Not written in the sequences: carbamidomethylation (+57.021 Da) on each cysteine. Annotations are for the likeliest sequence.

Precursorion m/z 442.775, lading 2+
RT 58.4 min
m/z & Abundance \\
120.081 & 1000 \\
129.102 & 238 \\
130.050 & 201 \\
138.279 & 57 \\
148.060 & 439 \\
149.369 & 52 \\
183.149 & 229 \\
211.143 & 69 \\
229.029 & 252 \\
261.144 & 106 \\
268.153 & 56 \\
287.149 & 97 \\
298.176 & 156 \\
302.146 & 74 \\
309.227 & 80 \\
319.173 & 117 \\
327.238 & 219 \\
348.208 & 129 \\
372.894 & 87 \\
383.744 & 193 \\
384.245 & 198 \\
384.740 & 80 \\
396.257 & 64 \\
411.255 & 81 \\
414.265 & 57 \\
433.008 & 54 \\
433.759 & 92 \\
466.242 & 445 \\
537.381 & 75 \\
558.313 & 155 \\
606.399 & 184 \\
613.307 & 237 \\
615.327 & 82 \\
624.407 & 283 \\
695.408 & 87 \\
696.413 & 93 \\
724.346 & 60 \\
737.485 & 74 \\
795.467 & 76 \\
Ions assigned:
ion	m/z
y_1-H2O	130.050
y_1	148.060
b_2-NH3	211.143
y_2	261.144
int PLS	298.176
b_3-H2O	309.227
b_3	327.238
y_5	558.313
b_6-H2O	606.399
b_6	624.407
b_7	737.485
Interpretation: KVVPLSLE
Conf.: 99%
Calculated monoisotopic mass: 883.5379 Da | Matched intensity: 31% | Cleavages seen: 3 of 7 | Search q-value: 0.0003 | Taxon: Homo sapiens | Precursor neutral mass: 883.535 Da | Order taken from the database: K1-V3, P4-S6

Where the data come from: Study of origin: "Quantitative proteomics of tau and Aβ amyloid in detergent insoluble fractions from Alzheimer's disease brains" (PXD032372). The sample was obtained from Homo sapiens. Experimental condition: material: frontal cortex; clinical group: Alzheimer's disease. Peptides were produced with Lys-N as the protease. For these measurements the instrument was Orbitrap Eclipse and fragmentation was done by HCD.